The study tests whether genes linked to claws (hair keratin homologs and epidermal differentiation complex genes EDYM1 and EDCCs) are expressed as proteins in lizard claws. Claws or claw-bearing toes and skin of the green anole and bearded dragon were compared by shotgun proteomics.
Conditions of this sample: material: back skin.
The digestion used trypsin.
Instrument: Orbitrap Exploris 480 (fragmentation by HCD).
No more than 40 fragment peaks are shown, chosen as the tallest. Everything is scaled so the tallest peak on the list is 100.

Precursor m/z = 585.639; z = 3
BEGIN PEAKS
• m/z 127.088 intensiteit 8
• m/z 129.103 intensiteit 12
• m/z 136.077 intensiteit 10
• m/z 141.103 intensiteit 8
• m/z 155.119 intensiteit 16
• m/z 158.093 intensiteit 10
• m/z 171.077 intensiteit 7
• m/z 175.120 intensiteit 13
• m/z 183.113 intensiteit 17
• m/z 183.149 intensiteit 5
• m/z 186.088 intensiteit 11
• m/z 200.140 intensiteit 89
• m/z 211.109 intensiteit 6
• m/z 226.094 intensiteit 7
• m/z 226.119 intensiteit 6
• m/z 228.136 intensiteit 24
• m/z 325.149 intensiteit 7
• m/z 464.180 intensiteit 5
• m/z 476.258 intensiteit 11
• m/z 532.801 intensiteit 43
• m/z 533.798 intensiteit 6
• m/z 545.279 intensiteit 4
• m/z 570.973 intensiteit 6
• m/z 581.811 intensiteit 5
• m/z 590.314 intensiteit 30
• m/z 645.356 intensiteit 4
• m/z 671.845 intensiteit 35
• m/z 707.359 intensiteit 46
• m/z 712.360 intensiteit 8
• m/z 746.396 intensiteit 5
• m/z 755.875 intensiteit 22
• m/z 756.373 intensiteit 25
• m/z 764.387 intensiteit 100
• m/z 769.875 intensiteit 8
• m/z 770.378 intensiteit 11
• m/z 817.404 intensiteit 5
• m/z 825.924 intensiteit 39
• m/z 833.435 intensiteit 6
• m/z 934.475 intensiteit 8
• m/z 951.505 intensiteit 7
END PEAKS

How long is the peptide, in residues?
The peptide is 15 residues long.

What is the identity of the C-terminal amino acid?
Arginine, symbol R.

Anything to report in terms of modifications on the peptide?
No, nothing to report.

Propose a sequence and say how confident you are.
NLNAYDITSTTMRVR [0.99]

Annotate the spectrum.
* 175.12 = y1
* 951.51 = y8
* 476.26 = y8++
* 532.80 = y9++
* 590.31 = y10++
* 671.85 = y11++
* 707.36 = y12++
* 764.39 = y13++
* 228.14 = b2
* 158.09 = y1-NH3
* 645.36 = y5-NH3
* 746.40 = y6-NH3
* 833.44 = y7-NH3
* 934.48 = y8-NH3
* 755.88 = y13-NH3++
* 211.11 = b2-NH3
* 325.15 = b3-NH3
* 200.14 = a2
* 186.09 = NA internal
* 464.18 = NAYD internal
* 136.08 = Imm-Y
* 756.37 = y13-NH3++ M+1

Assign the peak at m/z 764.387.
Peak m/z 764.387 -> y13++: the last 13 residues (NAYDITSTTMRVR), charge 2+.

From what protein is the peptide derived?
Collagen alpha-1(XII) chain (COL12A1, A0A803T1M9, Anolis carolinensis), residues 1481 to 1495 (not unique: other genes encoding it, 1).

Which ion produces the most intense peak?
m/z 764.387 is labelled y13++, which refers to the last 13 residues (NAYDITSTTMRVR), charge 2+.